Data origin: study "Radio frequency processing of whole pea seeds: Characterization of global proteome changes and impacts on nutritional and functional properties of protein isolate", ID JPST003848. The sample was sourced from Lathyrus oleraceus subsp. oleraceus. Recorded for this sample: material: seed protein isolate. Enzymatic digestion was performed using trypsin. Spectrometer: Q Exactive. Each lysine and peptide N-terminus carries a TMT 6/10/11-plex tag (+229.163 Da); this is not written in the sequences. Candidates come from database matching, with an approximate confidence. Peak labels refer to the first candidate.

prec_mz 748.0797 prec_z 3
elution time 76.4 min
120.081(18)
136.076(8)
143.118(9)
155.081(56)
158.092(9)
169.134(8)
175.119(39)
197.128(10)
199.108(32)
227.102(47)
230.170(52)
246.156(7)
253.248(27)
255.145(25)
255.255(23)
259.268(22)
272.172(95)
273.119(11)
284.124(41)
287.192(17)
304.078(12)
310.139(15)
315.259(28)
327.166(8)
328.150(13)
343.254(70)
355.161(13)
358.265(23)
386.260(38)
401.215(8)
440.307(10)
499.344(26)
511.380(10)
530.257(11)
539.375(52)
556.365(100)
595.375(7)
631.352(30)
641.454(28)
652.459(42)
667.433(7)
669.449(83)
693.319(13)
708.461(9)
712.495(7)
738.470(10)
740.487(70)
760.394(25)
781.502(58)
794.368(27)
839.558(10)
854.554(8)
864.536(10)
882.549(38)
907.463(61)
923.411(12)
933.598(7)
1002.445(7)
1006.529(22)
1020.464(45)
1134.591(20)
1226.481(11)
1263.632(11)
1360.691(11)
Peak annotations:
175.12 y1 +R
246.16 y2 +A
631.35 y6
760.39 y7 +E
907.46 y8 +F
1006.53 y9 +V
1134.59 y11 +GA
1263.63 y12 +E
1360.69 y13 +P
343.25 b1 +I
440.31 b2 +P
539.38 b3 +V
652.46 b4 +L
781.50 b5 +E
882.55 b6 +T
158.09 y1-NH3
864.54 b6-H2O
315.26 a1
511.38 a3
854.55 a6
273.12 internal SNA
284.12 internal PEG
310.14 internal ETP-H2O
328.15 internal ETP
355.16 internal PEGA
120.08 imm. F
230.17 intact tag
Candidate: IPVLETPEGAVFESNAIAR
P(correct): 0.99
Mass error: -1.6 ppm; Matched intensity: 43%; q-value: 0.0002; Measured neutral mass: 2241.217 Da; Residues the ladder does not order: G9-A10, S14-I17